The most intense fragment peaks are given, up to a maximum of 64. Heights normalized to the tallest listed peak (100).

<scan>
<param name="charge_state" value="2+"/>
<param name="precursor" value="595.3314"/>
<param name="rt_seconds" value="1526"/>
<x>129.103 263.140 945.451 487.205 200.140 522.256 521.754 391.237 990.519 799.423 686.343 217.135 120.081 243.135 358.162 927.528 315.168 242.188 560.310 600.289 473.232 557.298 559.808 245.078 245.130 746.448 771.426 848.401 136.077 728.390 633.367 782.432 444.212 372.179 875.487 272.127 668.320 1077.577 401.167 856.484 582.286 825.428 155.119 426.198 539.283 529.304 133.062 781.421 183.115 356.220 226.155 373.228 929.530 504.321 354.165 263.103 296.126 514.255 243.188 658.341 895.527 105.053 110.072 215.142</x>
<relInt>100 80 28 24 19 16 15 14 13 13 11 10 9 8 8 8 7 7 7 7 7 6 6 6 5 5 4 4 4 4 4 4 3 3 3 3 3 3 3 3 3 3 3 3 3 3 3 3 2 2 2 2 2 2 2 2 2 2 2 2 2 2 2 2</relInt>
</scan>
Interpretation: AKDELEIKPF
Chance of being right: 99%
Calculated monoisotopic mass: 1188.6390 Da
Intensity explained: 51%
Bond coverage: 8 of 9
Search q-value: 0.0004
Protein: Cell division protein FtsZ (ftsZ, A0A1M6CE60)
Peptide ends: one end was not made by the enzyme
Residues the ladder does not order: P9-F10
Fragment ions: 120.08 -> imm(F) | 183.12 -> b2-17 | 200.14 -> b2 | 245.13 -> y2-18 | 263.14 -> y2 | 315.17 -> b3 | 354.17 -> internal ELE-18 | 356.22 -> internal LEI | 358.16 -> internal DEL | 372.18 -> internal ELE | 373.23 -> y3-18 | 391.24 -> y3 | 426.20 -> b4-18 | 444.21 -> b4 | 487.21 -> internal DELE | 504.32 -> y4 | 529.30 -> a5 | 539.28 -> b5-18 | 557.30 -> b5 | 559.81 -> y9(2+) | 560.31 -> y9(2+) M+1 | 633.37 -> y5 | 658.34 -> a6 | 686.34 -> b6 | 746.45 -> y6 | 771.43 -> a7 | 781.42 -> b7-18 | 799.42 -> b7 | 875.49 -> y7 | 927.53 -> b8 | 990.52 -> y8

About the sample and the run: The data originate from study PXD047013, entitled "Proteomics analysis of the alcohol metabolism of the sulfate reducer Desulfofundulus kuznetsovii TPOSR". The origin of the sample is Desulfofundulus sp. TPOSR. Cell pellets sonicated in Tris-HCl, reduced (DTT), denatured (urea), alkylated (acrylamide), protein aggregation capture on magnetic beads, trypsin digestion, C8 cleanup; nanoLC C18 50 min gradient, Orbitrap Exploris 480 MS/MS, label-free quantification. Experimental condition: strain: TPOSR (DSM 110707); genome: GCF_011393055.1; material: cells; time: mid-exponential phase. Peptides were produced with trypsin as the protease. How were the spectra acquired? On Orbitrap Exploris 480, using HCD.